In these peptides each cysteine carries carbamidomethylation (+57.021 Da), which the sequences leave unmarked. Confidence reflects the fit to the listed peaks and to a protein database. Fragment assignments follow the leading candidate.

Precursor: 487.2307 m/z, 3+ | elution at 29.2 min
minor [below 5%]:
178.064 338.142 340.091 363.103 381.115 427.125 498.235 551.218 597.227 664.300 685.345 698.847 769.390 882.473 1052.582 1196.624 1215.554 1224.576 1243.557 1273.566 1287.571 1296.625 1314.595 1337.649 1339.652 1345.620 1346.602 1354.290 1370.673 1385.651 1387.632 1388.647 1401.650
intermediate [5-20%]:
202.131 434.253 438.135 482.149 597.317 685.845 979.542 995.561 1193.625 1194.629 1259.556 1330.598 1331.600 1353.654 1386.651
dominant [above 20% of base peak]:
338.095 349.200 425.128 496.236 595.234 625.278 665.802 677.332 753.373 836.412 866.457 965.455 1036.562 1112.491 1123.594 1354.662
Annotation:
| m/z | ion |
|---|---|
| 178.064 | c1 |
| 202.131 | z2 |
| 338.095 | c2 |
| 349.200 | z3 |
| 425.128 | c3 |
| 482.149 | c4 |
| 496.236 | z4 |
| 595.234 | c5 |
| 625.278 | z5 |
| 665.802 | c11++ |
| 753.373 | z6 |
| 769.390 | y6 |
| 836.412 | c7 |
| 866.457 | z7 |
| 882.473 | y7 |
| 965.455 | c8 |
| 979.542 | z8 |
| 995.561 | y8 |
| 1036.562 | z9 |
| 1052.582 | y9 |
| 1112.491 | c9 |
| 1123.594 | z10 |
| 1259.556 | c10 |
| 1330.598 | c11 |
| 1331.600 | c11 M+1 |
ID: CCSGILKEM[+15.9949]FAK - very high
Precursor mass error: +2.3 ppm; Matched intensity: 70%; Cleavages seen: 11 of 11; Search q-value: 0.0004; Protein: Bromodomain-containing protein 4 (BRD4, O60885); Location: 356-367; Taxon: Homo sapiens; Measured neutral mass: 1458.670 Da; Order taken from the database: none

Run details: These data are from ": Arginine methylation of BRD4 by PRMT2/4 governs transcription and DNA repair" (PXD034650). organism=Homo sapiens. Experimental condition: strain: HEK293T; material: Myc-BRD4 immunoprecipitate gel band; genotype: overexpression of Myc-BRD4. The proteins had been digested by trypsin. Run on Orbitrap Fusion Lumos, fragmented with ETD.